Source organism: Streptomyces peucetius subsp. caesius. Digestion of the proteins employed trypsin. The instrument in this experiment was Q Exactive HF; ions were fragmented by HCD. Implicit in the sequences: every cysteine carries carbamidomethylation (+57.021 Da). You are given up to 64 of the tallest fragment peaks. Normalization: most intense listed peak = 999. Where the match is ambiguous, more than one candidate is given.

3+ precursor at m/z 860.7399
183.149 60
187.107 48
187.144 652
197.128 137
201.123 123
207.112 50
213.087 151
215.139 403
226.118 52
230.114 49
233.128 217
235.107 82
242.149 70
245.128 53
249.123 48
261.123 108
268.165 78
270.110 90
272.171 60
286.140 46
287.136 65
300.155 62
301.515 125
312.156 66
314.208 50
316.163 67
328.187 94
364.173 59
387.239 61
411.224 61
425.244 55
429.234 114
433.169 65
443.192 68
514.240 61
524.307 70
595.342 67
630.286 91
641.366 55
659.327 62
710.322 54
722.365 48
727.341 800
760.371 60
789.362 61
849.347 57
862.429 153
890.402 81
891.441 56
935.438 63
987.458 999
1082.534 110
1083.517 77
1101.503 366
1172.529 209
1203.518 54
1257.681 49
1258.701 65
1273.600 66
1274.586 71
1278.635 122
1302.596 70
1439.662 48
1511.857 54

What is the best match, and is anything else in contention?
{"TIVDLADYGPDFTANPYPYYER": "near certain"}

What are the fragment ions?
630.286 → y(4)
727.341 → y(5)
364.173 → y(5)^2
890.402 → y(6)
987.458 → y(7)
1101.503 → y(8)
1172.529 → y(9)
1273.600 → y(10)
789.362 → y(20)^3
215.139 → b(2)
314.208 → b(3)
429.234 → b(4)
891.441 → b(8)
287.136 → y(2)-NH3
710.322 → y(5)-NH3
197.128 → b(2)-H2O
411.224 → b(4)-H2O
524.307 → b(5)-H2O
595.342 → b(6)-H2O
187.144 → a(2)
213.087 → int. PD
233.128 → int. PY-CO
249.123 → int. FT
261.123 → int. PY
270.110 → int. GPD
300.155 → int. DLA
328.187 → int. IVD
433.169 → int. DYGP